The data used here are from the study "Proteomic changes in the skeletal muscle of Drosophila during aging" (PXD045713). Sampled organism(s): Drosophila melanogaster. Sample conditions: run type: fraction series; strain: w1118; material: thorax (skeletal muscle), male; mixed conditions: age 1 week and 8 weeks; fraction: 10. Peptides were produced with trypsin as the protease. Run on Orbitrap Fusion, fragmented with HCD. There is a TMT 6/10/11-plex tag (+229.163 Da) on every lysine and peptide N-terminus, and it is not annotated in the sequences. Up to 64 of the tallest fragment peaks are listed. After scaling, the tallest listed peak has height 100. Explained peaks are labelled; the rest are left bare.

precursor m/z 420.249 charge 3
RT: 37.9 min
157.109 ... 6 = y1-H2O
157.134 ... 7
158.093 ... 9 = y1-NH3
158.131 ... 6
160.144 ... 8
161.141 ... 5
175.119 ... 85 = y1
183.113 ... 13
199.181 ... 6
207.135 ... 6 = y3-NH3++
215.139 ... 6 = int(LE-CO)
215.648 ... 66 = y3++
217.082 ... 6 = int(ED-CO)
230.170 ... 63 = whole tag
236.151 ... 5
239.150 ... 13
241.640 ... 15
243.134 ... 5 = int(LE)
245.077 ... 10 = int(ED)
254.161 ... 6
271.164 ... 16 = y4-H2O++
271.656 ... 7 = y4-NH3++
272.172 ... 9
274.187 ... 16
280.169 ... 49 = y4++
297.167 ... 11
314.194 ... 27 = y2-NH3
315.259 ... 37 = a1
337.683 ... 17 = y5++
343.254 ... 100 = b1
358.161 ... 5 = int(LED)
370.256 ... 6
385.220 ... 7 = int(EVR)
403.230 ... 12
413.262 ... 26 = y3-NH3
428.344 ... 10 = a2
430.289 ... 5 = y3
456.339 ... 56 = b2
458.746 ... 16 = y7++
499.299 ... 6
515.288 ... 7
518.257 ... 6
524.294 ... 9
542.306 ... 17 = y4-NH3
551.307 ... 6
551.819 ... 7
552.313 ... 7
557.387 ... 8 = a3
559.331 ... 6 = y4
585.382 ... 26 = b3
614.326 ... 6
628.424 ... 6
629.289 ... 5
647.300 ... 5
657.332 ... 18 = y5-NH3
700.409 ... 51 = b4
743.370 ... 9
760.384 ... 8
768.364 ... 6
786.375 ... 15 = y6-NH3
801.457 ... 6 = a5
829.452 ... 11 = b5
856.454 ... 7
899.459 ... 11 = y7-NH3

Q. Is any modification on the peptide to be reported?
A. No modification to report.

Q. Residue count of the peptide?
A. The peptide is 8 residues long.

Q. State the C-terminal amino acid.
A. R, that is, arginine.

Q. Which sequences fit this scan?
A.
- LLEDEVRR: 0.99

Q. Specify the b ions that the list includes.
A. b1, b2, b3, b4 and b5.